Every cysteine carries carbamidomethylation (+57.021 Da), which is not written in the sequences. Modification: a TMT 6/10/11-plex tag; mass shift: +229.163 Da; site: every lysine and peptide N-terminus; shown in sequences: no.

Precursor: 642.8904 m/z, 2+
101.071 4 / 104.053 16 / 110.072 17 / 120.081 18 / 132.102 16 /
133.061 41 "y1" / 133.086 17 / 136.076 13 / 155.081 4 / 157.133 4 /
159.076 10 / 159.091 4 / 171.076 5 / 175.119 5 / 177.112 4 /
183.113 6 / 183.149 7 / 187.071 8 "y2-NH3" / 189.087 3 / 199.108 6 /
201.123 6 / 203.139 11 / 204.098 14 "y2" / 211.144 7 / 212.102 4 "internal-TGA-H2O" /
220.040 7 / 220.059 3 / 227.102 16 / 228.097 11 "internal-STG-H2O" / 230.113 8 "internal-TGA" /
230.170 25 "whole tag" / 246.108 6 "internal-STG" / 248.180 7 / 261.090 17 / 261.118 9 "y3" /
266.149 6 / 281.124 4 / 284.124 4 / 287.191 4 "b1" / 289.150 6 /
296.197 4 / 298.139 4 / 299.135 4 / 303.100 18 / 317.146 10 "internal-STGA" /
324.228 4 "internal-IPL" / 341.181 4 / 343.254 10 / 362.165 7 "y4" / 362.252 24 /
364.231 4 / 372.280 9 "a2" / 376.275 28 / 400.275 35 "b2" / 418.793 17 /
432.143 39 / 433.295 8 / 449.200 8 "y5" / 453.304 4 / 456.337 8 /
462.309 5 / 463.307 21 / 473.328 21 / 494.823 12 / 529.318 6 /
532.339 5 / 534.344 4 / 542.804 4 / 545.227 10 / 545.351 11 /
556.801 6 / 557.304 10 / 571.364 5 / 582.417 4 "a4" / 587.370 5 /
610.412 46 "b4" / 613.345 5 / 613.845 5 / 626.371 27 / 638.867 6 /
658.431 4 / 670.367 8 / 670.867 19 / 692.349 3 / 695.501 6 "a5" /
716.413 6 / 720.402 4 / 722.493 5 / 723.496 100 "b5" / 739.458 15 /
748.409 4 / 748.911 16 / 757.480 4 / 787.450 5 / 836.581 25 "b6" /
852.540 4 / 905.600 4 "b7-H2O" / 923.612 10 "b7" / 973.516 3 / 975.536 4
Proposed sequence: GIPLLISTGAN
Match probability: 99%
Lower-ranked matches: none found
Mods: only the fixed ones
Molecular formula: C55[13C]4H102N13[15N]O17
Matched intensity: 36%
Bond coverage: 9 of 10
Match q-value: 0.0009
Neutral mass: 1283.766 Da
Cleavage: one end was not made by the enzyme

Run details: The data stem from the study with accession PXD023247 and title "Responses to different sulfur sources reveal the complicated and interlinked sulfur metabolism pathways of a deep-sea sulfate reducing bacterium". The material is from Oceanidesulfovibrio marinus. Cells lysed by sonication in 8 M urea; reduced, alkylated, trypsin digested; TMT labelled, pooled; high-pH reverse-phase fractionation; nanoLC-MS/MS on Q Exactive Plus, NSI positive mode, data-dependent acquisition. The sample: run type: fraction series; strain: CS1; material: cells. Protein cleavage by trypsin. MS2 spectra: HCD, acquired on Q Exactive Plus.